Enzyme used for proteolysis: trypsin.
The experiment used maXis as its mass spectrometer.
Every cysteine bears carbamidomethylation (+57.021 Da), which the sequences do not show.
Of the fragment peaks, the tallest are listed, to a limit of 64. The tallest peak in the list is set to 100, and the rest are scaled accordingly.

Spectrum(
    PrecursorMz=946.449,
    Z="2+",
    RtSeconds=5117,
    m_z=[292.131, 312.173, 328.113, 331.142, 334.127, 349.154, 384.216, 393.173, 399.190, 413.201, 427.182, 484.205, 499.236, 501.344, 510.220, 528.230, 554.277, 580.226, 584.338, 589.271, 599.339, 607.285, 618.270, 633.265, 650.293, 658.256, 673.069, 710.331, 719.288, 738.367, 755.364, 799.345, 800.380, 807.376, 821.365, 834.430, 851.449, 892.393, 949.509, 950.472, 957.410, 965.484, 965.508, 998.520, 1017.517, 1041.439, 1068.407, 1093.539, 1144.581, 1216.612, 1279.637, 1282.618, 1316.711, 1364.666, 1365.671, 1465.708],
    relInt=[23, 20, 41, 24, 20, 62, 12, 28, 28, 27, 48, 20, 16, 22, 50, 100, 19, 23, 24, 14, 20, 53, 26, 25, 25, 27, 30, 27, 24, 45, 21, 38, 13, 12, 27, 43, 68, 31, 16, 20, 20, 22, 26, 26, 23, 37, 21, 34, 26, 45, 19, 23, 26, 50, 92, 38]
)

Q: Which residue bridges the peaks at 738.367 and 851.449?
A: Subtraction gives 113.082, which matches the residue mass of leucine or isoleucine (L/I) (113.084).

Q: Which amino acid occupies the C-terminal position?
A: Methionine (M).

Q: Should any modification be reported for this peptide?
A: No reportable modification.

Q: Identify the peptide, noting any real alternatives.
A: DDPVTPLLNQWTYQAM
Confidence: 99%
Close rivals: -

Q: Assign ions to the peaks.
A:
- b3, 328.113
- y3-H2O, 331.142
- y3, 349.154
- a4, 399.190
- int(DPVT), 413.201
- b4, 427.182
- b5-H2O, 510.220
- b5, 528.230
- b7, 738.367
- y6, 799.345
- b8, 851.449
- b9, 965.484
- y8, 1041.439
- b11, 1279.637
- y11, 1364.666
- y12, 1465.708

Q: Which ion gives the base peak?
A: m/z 528.230 is assigned as b5, that is, the first 5 residues (DDPVT), charge 1+.